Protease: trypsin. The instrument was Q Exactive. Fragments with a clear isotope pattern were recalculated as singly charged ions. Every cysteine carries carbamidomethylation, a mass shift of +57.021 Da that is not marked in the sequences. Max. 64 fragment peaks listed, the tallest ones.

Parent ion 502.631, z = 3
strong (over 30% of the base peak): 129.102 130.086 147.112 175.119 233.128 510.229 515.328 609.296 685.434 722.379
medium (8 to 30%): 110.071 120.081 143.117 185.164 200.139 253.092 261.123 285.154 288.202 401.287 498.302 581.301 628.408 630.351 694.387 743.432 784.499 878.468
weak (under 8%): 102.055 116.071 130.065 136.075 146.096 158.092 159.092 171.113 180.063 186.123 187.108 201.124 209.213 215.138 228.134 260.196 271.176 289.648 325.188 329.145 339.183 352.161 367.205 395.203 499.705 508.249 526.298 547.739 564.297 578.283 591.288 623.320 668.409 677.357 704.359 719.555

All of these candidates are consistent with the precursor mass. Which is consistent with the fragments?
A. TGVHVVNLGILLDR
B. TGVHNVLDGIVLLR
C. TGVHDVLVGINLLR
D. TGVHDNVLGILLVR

C
Matches (b and y ions) = 2 for A, 4 for B, 12 for C and 3 for D.

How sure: 99%
Explained peaks: 175.119 y1 +R, 288.202 y2 +L, 401.287 y3 +L, 515.328 y4 +N, 628.408 y5 +I, 685.434 y6 +G, 784.499 y7 +V, 395.203 b4, 510.229 b5 +D, 609.296 b6 +V, 722.379 b7 +L, 878.468 b9 +VG, 158.092 y1-NH3, 271.176 y2-NH3, 498.302 y4-NH3, 668.409 y6-NH3, 591.288 b6-H2O, 367.205 a4, 581.301 a6, 694.387 a7, 143.117 internal GI-CO, 171.113 internal GI, 200.139 internal IN-CO, 228.134 internal IN, 253.092 internal HD, 285.154 internal GIN, 352.161 internal VHD, 110.071 imm(H)